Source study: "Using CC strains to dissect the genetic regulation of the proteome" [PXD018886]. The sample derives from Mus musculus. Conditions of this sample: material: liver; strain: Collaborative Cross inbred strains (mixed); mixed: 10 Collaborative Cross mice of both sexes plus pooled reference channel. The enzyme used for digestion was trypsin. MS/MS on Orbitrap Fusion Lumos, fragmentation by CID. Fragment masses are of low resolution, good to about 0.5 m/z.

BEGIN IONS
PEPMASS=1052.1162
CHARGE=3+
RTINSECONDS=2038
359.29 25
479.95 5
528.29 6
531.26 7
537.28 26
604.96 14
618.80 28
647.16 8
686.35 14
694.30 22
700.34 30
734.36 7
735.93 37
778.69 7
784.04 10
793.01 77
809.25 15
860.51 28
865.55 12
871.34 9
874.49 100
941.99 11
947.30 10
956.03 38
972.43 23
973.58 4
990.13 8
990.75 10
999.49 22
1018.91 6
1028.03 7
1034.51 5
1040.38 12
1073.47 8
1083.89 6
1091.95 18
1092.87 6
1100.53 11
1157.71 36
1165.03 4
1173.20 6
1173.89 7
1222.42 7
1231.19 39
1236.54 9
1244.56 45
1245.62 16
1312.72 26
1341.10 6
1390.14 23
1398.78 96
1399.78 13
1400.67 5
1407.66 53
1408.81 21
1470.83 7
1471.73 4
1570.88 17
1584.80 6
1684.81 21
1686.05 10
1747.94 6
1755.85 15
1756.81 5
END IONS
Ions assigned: 359.29 (y3 +PSR) | 531.26 (y5 +GD) | 694.30 (y6 +Y) | 972.43 (y8 +YD) | 1100.53 (y9 +Q) | 1157.71 (y10 +G) | 1244.56 (y11 +S) | 1407.66 (y12 +Y) | 1684.81 (y14 +NY) | 1755.85 (y15 +A) | 734.36 (b5) | 479.95 (b7++ +HS) | 1073.47 (b8 +D) | 537.28 (b8++) | 1236.54 (b9 +Y) | 618.80 (b9++) | 700.34 (b10++ +Y) | 1470.83 (b11 +A) | 735.93 (b11++) | 1584.80 (b12 +N) | 793.01 (b12++) | 1747.94 (b13 +Y) | 874.49 (b13++) | 956.03 (b14++ +Y) | 999.49 (b15++ +S) | 1028.03 (b16++ +G) | 1091.95 (b17++ +Q) | 1173.89 (b18++ +Y) | 1231.19 (b19++ +D) | 1312.72 (b20++ +Y) | 1341.10 (b21++ +G) | 1398.78 (b22++ +D) | 784.04 (b12-H2O++) | 865.55 (b13-H2O++) | 990.75 (b15-H2O++) | 973.58 (y8 isotope) | 1245.62 (y11 isotope) | 1408.81 (y12 isotope) | 1471.73 (b11 isotope) | 1756.81 (y15 isotope)
Proposed sequence: (+229.16)-SGWSSHSDYYANYYSGQYDYGDPSR (near certain)
Modified residues: a TMT 6/10/11-plex tag on the N-terminus
Formula: C138[13C]4H185N34[15N]O48
Theoretical neutral mass: 3153.3216 Da
Precursor mass error: +1.6 ppm
Backbone bonds with an ion: 17 of 24
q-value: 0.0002
Protein's organism: Mus musculus
Residues the ladder does not order: S1-S5, H6-S7, P23-R25